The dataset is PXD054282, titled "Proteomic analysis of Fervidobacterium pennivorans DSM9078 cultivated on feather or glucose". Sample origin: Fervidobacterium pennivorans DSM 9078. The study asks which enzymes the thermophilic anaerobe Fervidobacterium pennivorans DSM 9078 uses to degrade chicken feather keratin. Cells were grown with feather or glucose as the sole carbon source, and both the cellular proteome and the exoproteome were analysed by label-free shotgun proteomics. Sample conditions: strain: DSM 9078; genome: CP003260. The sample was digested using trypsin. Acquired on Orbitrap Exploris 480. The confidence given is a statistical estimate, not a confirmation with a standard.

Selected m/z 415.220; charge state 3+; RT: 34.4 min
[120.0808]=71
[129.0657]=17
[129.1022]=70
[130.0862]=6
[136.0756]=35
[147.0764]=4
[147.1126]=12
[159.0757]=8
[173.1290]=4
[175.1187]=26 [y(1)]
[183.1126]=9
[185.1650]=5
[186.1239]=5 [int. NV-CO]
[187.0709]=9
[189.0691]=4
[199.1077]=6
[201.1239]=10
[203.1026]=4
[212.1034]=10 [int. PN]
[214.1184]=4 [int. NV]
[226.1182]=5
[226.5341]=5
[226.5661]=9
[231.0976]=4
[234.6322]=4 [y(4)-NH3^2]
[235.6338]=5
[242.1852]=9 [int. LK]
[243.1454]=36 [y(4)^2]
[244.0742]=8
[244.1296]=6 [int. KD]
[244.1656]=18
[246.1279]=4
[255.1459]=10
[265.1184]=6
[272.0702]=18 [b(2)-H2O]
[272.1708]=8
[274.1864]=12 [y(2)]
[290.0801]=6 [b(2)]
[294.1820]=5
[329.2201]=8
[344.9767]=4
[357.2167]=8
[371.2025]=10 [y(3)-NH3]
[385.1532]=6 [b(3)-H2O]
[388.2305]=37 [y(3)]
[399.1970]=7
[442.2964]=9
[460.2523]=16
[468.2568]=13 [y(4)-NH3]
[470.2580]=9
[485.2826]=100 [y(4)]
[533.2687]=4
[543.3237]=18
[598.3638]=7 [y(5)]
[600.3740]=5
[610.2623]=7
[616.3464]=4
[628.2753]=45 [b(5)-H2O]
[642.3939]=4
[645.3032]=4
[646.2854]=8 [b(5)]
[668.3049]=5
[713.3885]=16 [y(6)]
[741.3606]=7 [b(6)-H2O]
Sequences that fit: {"EC[+57.0215]LKDIPNVR": "likely", "EC[+57.0215]LKDLPNVR": "long shot"}
The sequence fits with Ile and with Leu.
Observed mass: 1242.638 Da